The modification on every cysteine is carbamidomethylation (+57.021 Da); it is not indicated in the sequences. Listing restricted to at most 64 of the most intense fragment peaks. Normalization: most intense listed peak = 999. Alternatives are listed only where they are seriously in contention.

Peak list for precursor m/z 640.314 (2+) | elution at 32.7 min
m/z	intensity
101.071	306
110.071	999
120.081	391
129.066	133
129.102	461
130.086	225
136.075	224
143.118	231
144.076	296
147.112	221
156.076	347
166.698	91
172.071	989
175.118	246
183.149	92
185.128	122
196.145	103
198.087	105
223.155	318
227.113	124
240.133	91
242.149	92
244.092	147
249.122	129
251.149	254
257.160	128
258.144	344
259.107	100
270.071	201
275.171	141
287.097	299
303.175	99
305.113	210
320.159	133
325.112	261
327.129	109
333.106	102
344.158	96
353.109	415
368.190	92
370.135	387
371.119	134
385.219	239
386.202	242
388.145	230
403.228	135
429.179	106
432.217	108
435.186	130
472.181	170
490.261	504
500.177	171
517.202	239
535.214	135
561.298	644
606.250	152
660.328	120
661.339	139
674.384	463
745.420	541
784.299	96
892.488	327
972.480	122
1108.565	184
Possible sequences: {"[Carbamyl]-QDTFALASQQK": 0.99}
Formula: C54H86N16O20
Calculated mass: 1278.6204 Da
Bonds covered: 10 of 10
Source protein: 3-ketoacyl-CoA thiolase, peroxisomal (ACAA1, P09110)
Species: Homo sapiens
Measured neutral mass: 1278.613 Da
Residues the ladder does not order: none
Peak assignments:
imm Q	101.07
imm F	120.08
y1-H2O	129.10
y1-NH3	130.09
a1	144.08
y1	147.11
b1	172.07
int(AL)	185.13
int(TF)	249.12
y2-H2O	257.16
y2-NH3	258.14
b2-NH3	270.07
y2	275.17
b2	287.10
int(TFA)	320.16
int(SQQ)	344.16
b3-H2O	370.14
b3-NH3	371.12
y3-H2O	385.22
y3-NH3	386.20
b3	388.15
y3	403.23
int(DTFA)	435.19
y4	490.26
b4-H2O	517.20
b4	535.21
y5	561.30
b5	606.25
y6	674.38
y7	745.42
y8	892.49
y10	1108.57

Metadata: Sampled organism(s): Homo sapiens. The sample: clinical group: histologically normal; time: adult; material: liver; extract: basic reversed-phase peptide fractionation; method: basic reversed-phase fractionation, LTQ Orbitrap Velos; fraction: 18. Proteins were cut into peptides with trypsin. Note that fragmentation was by HCD.